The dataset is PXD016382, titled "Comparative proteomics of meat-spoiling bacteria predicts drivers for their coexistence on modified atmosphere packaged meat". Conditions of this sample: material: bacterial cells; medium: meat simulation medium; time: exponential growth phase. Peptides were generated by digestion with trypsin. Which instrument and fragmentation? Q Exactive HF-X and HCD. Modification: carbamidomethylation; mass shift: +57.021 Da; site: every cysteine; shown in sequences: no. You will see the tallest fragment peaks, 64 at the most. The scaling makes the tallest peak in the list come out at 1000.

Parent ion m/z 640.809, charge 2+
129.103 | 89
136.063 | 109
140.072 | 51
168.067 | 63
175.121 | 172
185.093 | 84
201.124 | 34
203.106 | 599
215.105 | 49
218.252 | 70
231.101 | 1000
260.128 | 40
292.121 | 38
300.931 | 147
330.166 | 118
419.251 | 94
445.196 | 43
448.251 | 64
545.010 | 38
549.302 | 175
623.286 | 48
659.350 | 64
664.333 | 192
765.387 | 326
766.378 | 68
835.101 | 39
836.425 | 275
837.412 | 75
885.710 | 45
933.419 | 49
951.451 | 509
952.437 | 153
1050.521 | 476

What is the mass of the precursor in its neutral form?
Multiplying (m/z − 1.00728) by 2 gives a neutral mass of 1279.603 Da.

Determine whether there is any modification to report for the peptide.
Yes, the following: deamidation on N4.

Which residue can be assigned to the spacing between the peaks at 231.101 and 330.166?
The step is 99.065; valine (V) has residue mass 99.068 and matches it.

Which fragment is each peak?
175.121 -> y(1) +R, 448.251 -> y(4) +TAT, 549.302 -> y(5) +T, 664.333 -> y(6) +D, 765.387 -> y(7) +T, 836.425 -> y(8) +A, 951.451 -> y(9) +N[Deamidated], 1050.521 -> y(10) +V, 231.101 -> b(2) +TE, 330.166 -> b(3) +V, 445.196 -> b(4) +N[Deamidated], 933.419 -> y(9)-H2O, 203.106 -> a(2), 215.105 -> int. VN[Deamidated]

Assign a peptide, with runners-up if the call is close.
TEVN[Deamidated]ATDTTATR
Conf.: 0.99

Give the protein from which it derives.
Cell shape determination factor (BTBSAS_30149, A0A2X0QLB5, Brochothrix thermosphacta), residues 81 to 92 (not unique: other genes encoding it, 1).

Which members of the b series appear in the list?
b2, b3 and b4.

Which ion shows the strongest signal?
What appears at m/z 231.101 is b(2), namely the first 2 residues (TE), charge 1+.